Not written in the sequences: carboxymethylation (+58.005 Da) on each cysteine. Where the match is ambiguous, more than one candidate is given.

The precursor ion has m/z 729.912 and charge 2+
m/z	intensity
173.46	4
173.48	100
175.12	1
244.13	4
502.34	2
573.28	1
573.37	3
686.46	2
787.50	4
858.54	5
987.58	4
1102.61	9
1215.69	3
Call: SGVLDEATIATILR (very high)
Mods: none
Calculated monoisotopic mass: 1457.8090 Da
Intensity explained: 26%
Backbone bonds with an ion: 9 of 13
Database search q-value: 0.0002
Ions assigned: y1 at 175.12, b3 at 244.13, y4 at 502.34, y5 at 573.37, y6 at 686.46, y7 at 787.50, y8 at 858.54, y9 at 987.58, y10 at 1102.61, y11 at 1215.69

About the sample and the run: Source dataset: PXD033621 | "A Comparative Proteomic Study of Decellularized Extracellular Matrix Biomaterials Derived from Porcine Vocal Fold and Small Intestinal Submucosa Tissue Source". Organism(s): Sus scrofa. Experimental condition: material: small intestinal submucosa; treatment: decellularized (commercial). The proteins were cleaved with trypsin. Data were collected on Orbitrap Fusion.